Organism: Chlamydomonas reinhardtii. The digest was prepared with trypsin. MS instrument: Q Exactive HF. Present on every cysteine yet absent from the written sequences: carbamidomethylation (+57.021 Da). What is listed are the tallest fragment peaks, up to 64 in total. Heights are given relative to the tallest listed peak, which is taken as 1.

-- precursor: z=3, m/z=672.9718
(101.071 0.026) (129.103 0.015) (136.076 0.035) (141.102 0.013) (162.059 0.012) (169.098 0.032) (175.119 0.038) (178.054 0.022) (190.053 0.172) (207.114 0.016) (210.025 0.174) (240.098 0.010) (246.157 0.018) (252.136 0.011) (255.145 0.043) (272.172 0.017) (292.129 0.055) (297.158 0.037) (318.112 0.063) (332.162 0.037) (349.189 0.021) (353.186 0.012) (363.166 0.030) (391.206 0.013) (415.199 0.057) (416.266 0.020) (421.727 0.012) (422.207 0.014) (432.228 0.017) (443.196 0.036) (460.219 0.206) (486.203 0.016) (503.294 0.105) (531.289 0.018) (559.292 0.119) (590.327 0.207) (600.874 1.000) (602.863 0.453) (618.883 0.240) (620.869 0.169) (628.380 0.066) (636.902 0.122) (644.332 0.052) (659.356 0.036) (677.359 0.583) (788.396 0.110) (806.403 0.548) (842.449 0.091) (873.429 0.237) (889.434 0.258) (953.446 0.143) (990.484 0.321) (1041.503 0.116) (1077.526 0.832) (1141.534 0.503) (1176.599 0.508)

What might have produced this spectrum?
[+42.0106]-M[+15.9949]QPAYQVSTM[+15.9949]ESSSGLAR - 0.99

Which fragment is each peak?
* 101.071 = immonium Q
* 136.076 = immonium Y
* 162.059 = a1
* 175.119 = y1
* 190.053 = b1
* 246.157 = y2
* 297.158 = int QPA
* 318.112 = b2
* 332.162 = int PAY
* 363.166 = int AYQ
* 416.266 = y4
* 422.207 = b4-CH4SO
* 460.219 = int QPAY
* 486.203 = b4
* 503.294 = y5
* 559.292 = int PAYQV
* 590.327 = y6
* 659.356 = y7-H2O
* 677.359 = y7
* 788.396 = y8-H2O
* 806.403 = y8
* 889.434 = y9-CH4SO
* 953.446 = y9
* 990.484 = y10-CH4SO
* 1077.526 = y11-CH4SO

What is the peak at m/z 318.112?
At m/z 318.112 the ion is b2, which denotes the first 2 residues (MQ), charge 1+.

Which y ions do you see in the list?
y1, y2, y4, y5, y6, y7, y8 and y9.

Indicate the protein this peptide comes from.
Uncharacterized protein (CHLRE_02g073600v5, A8I9S4), residues 1 to 18.

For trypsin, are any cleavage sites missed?
Missed sites: 0.